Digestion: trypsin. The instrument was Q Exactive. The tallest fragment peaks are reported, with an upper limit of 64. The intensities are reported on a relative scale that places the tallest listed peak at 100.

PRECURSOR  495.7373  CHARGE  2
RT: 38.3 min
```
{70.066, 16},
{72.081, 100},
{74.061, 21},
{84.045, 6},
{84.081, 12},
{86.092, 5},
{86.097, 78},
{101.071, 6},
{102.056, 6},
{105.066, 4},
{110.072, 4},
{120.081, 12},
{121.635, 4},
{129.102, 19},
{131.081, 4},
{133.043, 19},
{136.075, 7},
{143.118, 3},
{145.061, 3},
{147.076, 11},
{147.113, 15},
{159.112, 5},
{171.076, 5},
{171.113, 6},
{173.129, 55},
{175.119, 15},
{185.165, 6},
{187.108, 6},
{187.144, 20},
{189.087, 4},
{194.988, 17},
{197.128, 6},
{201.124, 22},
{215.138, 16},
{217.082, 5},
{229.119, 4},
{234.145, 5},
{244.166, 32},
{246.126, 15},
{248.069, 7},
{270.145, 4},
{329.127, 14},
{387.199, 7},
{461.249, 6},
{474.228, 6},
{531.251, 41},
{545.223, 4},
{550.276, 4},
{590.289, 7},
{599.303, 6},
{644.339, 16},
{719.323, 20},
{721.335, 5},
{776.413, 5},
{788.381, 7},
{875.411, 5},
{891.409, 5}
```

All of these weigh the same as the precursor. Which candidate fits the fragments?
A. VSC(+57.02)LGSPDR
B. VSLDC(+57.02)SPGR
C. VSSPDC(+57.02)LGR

A fits best. Number of matched b and y ions: 7 for A, 3 for B and 3 for C.

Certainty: confident, 99%
Peaks accounted for: 70.066 = imm(P), 72.081 = imm(V), 86.097 = imm(L/I), 133.043 = imm(C(cam)), 143.118 = internal-LG-CO, 145.061 = internal-GS, 159.112 = a2, 171.113 = internal-LG, 175.119 = y1, 187.108 = b2, 248.069 = internal-SC(+57.02), 329.127 = b3-H2O, 387.199 = y3, 474.228 = y4, 531.251 = y5, 644.339 = y6, 891.409 = y8